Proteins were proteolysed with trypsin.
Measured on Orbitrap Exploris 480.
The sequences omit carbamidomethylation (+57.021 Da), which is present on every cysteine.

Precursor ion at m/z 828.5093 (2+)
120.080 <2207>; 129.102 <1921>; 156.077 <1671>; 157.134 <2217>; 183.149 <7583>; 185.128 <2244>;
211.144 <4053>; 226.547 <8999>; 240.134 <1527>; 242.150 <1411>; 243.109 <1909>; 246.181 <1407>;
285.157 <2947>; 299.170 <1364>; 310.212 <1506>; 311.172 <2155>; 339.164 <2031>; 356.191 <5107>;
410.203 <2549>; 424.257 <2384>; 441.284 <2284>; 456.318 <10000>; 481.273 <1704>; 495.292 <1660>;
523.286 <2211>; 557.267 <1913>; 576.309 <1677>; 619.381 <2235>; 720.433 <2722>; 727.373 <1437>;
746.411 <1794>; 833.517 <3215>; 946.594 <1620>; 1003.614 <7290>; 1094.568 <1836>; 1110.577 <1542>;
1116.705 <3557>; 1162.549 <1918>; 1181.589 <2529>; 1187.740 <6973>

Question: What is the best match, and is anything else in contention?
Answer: IANGIALGIITYPIVK (near certain)

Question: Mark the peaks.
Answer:
y4: 456.318
internal PI-28: 183.149
y9: 1003.614
y11: 1187.740
b4: 356.191
internal PI: 211.144
y10: 1116.705
y7: 833.517
internal NGI: 285.157
y6: 720.433
b2: 185.128
y5: 619.381
a2: 157.134
b6-17: 523.286
b4-17: 339.164
y1-18: 129.102
internal ANG: 243.109
y8: 946.594
internal PIV: 310.212
internal GIA: 242.150
y2: 246.181
b3: 299.170